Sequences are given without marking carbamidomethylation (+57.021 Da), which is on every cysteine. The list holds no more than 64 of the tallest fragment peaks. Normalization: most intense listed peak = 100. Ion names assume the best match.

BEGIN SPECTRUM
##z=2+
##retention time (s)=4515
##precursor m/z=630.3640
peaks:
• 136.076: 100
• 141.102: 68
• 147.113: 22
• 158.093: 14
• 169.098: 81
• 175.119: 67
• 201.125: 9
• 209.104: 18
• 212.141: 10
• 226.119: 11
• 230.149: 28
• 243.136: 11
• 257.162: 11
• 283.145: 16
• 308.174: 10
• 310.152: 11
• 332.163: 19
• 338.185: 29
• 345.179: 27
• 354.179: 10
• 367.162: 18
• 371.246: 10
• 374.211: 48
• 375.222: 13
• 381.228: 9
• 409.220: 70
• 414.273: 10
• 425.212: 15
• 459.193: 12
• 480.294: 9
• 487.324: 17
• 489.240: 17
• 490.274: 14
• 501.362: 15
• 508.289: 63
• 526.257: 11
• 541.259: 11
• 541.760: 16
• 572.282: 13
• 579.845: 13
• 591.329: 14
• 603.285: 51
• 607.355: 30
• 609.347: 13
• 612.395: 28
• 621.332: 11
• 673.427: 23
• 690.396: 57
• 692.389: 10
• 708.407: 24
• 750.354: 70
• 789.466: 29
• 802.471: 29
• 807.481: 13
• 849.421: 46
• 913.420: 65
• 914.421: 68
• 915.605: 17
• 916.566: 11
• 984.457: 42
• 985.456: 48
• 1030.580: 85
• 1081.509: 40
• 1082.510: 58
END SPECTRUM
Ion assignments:
147.11,y1
212.14,b2-H2O
230.15,b2
345.18,b3
487.32,y5
579.85,y11++
673.43,y7
802.47,y8
1030.58,y10
Matches:
- TKDIESVLGGLK, 0.90
Formula: C55H98N14O19 | Monoisotopic mass: 1258.7133 Da | Error: +0.1 ppm | Neutral mass: 1258.713 Da

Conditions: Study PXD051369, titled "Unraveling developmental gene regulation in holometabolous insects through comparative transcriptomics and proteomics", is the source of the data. The sample analysed here came from Bombyx mori. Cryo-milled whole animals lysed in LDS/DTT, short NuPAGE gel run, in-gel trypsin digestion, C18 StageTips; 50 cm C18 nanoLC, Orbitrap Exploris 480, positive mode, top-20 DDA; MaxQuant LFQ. The sample: material: whole animal; time: pupa, day 3 post-pupation; stage: pupa. Proteins were digested with trypsin. The peptide ions were fragmented by HCD; the mass spectrometer was Orbitrap Exploris 480.